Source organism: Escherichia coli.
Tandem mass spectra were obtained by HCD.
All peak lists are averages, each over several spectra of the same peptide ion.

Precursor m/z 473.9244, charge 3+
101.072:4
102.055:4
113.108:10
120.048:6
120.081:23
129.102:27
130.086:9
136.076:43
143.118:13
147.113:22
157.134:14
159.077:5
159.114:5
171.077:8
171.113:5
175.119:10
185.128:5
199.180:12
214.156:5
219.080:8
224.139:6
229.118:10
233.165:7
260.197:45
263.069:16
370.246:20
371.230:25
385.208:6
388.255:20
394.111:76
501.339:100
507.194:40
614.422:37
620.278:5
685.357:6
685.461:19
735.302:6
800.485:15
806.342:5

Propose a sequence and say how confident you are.
DM(ox)MLLDALIQLK
Match confidence: 90%
Other possibilities: DMM(ox)LLDALIQLK 5%

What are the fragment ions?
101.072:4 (imm. Q)
102.055:4 (?)
113.108:10 (?)
120.048:6 (?)
120.081:23 (?)
129.102:27 (y1-H2O)
130.086:9 (y1-NH3)
136.076:43 (?)
143.118:13 (?)
147.113:22 (y1)
157.134:14 (AL-CO internal)
159.077:5 (?)
159.114:5 (?)
171.077:8 (?)
171.113:5 (?)
175.119:10 (?)
185.128:5 (AL internal)
199.180:12 (?)
214.156:5 (?)
219.080:8 (?)
224.139:6 (?)
229.118:10 (LD internal)
233.165:7 (?)
260.197:45 (y2)
263.069:16 (b2)
370.246:20 (y3-H2O)
371.230:25 (y3-NH3)
385.208:6 (?)
388.255:20 (y3)
394.111:76 (b3)
501.339:100 (y4)
507.194:40 (b4)
614.422:37 (y5)
620.278:5 (b5)
685.357:6 (?)
685.461:19 (y6)
735.302:6 (b6)
800.485:15 (y7)
806.342:5 (b7)